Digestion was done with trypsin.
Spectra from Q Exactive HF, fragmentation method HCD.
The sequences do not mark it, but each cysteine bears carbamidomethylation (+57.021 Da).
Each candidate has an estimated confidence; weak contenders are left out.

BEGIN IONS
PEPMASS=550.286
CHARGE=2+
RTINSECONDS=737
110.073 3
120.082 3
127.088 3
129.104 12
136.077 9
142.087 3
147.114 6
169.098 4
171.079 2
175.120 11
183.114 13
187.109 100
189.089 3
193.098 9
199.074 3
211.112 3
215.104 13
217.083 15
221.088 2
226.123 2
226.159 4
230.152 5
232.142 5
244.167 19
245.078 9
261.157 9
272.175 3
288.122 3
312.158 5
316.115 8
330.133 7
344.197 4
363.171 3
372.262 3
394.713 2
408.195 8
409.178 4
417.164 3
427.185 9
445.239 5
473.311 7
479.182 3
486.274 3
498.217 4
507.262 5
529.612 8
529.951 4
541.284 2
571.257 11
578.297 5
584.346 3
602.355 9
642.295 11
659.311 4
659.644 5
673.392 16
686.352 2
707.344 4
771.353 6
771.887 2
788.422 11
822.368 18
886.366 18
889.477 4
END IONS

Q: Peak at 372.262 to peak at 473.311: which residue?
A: The spacing comes out at 101.049. That corresponds to threonine (T), residue mass 101.048.

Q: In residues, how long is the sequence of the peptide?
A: The peptide has 10 residues.

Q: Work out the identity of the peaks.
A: 147.114 [y1+], 244.167 [y2+], 372.262 [y3+], 473.311 [y4+], 602.355 [y5+], 673.392 [y6+], 788.422 [y7+], 394.713 [y7++], 445.239 [y8++], 211.112 [b2+], 312.158 [b3+], 427.185 [b4+], 498.217 [b5+], 129.104 [y1-H2O+], 226.159 [y2-H2O+], 584.346 [y5-H2O+], 193.098 [b2-H2O+], 409.178 [b4-H2O+], 183.114 [a2+], 541.284 [prec-H2O++], 288.122 [int TDA], 316.115 [int DAE], 417.164 [int TDAE]

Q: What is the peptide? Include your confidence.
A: [Gln->pyro-Glu]-QVTDAETKPK (confidence 99%)
Probably mixed in: DVDEAYM[Oxidation]NK (2+, m/z 550.73): 215.104 [b2+], 261.157 [y2+], 330.133 [b3+], 408.195 [y3+], 571.257 [y4+], 642.295 [y5+], 886.366 [y7+]